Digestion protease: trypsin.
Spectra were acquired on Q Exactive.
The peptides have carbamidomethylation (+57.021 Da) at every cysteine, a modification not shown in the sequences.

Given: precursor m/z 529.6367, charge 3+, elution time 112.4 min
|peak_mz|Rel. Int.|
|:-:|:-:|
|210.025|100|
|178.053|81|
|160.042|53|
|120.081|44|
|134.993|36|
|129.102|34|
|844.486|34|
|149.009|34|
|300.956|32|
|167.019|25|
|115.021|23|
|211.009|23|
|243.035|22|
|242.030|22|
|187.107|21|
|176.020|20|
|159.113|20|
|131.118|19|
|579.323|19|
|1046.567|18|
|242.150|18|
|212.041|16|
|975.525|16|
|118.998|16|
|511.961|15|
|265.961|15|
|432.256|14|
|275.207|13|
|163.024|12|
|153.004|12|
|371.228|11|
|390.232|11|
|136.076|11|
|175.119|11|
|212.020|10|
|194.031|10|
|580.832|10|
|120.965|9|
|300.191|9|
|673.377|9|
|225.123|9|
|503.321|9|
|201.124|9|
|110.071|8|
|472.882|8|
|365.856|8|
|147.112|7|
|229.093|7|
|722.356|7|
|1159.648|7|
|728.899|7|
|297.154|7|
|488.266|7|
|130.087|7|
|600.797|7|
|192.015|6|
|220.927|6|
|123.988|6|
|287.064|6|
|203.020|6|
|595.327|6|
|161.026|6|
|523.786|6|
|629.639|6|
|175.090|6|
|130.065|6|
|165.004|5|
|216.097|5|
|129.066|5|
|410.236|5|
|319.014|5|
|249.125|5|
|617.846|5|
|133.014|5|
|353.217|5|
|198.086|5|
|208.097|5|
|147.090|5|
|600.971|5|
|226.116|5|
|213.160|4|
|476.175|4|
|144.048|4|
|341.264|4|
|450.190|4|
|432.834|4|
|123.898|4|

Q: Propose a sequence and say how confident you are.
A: IQSVLAMGGNLIDKK (99%)

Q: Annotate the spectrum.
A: y1-18 = 129.102, y8 = 844.486, y3-17(2+) = 187.107, y10 = 1046.567, b2 = 242.150, y9 = 975.525, y2 = 275.207, y3 = 390.232, y5-17(2+) = 300.191, y13(2+) = 673.377, b2-17 = 225.123, y4 = 503.321, y1 = 147.112, y11 = 1159.648, y14-17(2+) = 728.899, y9(2+) = 488.266, y1-17 = 130.087, y10(2+) = 523.786, b4-18 = 410.236

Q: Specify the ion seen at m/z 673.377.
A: What appears at m/z 673.377 is y13(2+), namely the last 13 residues (SVLAMGGNLIDKK), charge 2+.

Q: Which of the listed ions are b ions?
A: b2.

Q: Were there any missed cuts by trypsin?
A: Count: 1. Location: after K14.